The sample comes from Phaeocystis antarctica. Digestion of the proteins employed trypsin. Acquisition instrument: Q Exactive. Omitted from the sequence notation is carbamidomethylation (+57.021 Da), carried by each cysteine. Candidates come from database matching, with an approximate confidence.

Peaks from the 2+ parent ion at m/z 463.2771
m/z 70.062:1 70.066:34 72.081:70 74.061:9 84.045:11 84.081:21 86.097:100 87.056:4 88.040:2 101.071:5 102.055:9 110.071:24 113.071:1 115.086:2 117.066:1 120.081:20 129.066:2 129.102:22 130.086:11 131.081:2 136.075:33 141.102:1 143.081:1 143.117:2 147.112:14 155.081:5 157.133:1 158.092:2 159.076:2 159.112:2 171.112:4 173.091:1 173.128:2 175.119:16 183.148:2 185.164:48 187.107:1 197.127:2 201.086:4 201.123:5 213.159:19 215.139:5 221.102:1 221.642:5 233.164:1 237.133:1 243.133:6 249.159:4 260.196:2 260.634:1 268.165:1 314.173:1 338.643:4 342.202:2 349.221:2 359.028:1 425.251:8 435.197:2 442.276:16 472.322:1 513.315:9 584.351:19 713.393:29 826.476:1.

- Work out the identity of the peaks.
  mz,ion
175.119,y1
442.276,y4
221.642,y4^2
513.315,y5
584.351,y6
713.393,y7
826.476,y8
213.159,b2
342.202,b3
158.092,y1-NH3
425.251,y4-NH3
185.164,a2
115.086,internal-AA-CO
143.081,internal-AA
143.117,internal-GI-CO
155.081,internal-PG
171.112,internal-GI
173.091,internal-EA-CO
201.086,internal-EA
215.139,internal-LE-CO
243.133,internal-LE
268.165,internal-PGI
314.173,internal-LEA
70.066,immonium P
72.081,immonium V
84.045,immonium E-H2O
86.097,immonium L/I
102.055,immonium E

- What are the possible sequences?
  {"VLEAAPGIR": "near certain"}